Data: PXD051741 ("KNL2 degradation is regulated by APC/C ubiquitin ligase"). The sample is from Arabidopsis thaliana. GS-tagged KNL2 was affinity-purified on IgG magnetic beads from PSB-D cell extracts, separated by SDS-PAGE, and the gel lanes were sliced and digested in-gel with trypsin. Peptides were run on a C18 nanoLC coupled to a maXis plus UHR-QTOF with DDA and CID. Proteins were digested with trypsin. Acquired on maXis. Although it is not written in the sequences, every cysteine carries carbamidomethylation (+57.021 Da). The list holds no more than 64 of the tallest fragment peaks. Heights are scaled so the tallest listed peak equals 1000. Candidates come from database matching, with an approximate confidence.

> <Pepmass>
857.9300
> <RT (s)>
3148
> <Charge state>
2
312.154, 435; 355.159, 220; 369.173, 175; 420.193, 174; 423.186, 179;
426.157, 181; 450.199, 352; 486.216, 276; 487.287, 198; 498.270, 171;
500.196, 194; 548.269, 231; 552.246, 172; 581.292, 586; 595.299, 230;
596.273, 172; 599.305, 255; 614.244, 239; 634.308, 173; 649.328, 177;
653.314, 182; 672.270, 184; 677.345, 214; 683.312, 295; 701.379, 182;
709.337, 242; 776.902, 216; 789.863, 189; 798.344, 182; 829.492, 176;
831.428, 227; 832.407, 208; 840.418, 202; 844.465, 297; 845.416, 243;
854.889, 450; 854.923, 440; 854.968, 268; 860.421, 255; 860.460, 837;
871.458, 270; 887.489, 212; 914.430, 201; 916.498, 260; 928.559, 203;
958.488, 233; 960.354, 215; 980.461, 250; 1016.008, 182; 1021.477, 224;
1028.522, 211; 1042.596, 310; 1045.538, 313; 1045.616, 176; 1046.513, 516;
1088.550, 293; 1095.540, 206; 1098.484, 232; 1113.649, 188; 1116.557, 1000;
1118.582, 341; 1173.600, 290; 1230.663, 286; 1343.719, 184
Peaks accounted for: 871.458 y7, 958.488 y8 +S, 1116.557 y10 +AS, 312.154 b3 +(pyro)-QLS, 486.216 b5 +SS, 599.305 b6 +L, 581.292 b6-H2O, 653.314 b7-NH3
Match: (pyro)-QLSSSLASSGYDLIYK
Confidence in the match: 0.90
Could also be: none
Modified residues: cyclisation to pyroglutamate on the N-terminus; Molecular formula: C77H119N17O27; Monoisotopic mass: 1713.8461 Da; Share of listed intensity explained: 19%; Observed mass: 1713.845 Da; Stretches of unproven order: Q1-S3, A7-S8, G10-K16